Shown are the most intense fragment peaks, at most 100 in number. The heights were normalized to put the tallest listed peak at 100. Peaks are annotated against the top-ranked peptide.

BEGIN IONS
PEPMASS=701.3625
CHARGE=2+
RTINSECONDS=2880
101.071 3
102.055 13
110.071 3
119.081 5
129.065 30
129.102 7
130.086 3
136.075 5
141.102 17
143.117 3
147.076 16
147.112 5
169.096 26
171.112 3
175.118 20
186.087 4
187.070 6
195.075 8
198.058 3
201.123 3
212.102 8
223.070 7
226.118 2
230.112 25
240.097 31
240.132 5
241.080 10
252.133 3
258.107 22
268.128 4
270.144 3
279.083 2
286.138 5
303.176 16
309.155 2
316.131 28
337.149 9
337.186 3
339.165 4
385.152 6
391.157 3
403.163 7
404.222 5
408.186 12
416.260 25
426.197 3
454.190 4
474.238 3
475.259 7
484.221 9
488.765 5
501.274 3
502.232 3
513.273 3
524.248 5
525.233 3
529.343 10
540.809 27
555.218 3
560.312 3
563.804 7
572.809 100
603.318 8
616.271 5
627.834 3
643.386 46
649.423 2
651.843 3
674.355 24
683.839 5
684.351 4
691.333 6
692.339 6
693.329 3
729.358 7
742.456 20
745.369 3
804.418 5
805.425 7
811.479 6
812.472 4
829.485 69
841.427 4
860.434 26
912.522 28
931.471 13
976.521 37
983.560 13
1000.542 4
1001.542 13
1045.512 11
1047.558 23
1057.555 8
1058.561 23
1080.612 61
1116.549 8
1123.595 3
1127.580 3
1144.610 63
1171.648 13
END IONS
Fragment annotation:
101.07,immonium Q
102.06,a1
141.10,int PA-CO
169.10,int PA
175.12,y1
226.12,int QP
230.11,a2
240.10,b2-H2O
241.08,b2-NH3
258.11,b2
303.18,y2
316.13,int PAM(+15.99)
337.15,b3-H2O
403.16,int PAM(+15.99)S
408.19,b4-H2O
416.26,y3
426.20,b4
488.77,y8^2
502.23,int PAM(+15.99)SV
529.34,y4
540.81,y10-CH4SO^2
555.22,b5-H2O
563.80,y10-H2O^2
572.81,y10^2
616.27,int PAM(+15.99)SVN
627.83,y11-H2O^2
643.39,y5
742.46,y6
811.48,y7-H2O
829.49,y7
912.52,y8-CH4SO
976.52,y8
983.56,y9-CH4SO
1047.56,y9
1080.61,y10-CH4SO
1127.58,y10-NH3
1144.61,y10
Best candidate: EQPAM(+15.99)SVNILQR (confidence 0.99)
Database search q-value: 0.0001
Protein's organism: Vibrio cholerae
Neutral mass: 1400.710 Da
Order not fixed by the main ion series: E1-Q2

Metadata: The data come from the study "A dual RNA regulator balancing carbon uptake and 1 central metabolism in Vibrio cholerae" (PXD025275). The material is from Vibrio cholerae O1 biovar El Tor str. N16961. Conditions of this sample: material: cell lysate immunoprecipitate; genotype: wild type with SPA-tagged vcdP over-expression plasmid; treatment: anti-FLAG pull-down; medium: LB; time: mid-log phase. Protease: trypsin. The instrument in this experiment was Q Exactive Plus; ions were fragmented by HCD.